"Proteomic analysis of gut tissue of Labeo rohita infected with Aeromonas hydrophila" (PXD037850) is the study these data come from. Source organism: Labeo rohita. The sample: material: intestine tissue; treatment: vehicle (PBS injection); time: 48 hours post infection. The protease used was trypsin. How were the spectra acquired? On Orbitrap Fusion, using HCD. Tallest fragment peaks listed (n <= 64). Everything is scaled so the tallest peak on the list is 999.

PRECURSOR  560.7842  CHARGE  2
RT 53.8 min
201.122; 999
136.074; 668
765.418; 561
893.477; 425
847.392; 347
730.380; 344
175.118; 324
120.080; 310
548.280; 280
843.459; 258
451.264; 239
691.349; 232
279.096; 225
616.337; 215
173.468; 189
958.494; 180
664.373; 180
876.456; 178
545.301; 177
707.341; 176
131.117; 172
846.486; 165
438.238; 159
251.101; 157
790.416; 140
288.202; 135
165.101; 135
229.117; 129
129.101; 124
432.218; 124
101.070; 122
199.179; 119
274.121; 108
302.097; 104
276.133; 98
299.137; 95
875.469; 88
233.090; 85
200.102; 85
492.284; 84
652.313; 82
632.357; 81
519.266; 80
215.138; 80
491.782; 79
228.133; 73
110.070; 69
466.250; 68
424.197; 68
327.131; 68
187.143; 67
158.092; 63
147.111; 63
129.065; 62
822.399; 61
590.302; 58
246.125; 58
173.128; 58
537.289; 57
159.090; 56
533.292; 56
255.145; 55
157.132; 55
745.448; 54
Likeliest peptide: GAAMVTAWASR - good
Intensity explained: 12%
Bonds covered: 7 of 10
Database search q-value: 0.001
Neutral mass: 1119.554 Da
Fragment assignments: 101.070 (a2), 129.065 (b2), 158.092 (y1-NH3), 159.090 (immonium W), 175.118 (y1), 200.102 (b3), 519.266 (y4), 590.302 (y5), 691.349 (y6), 790.416 (y7)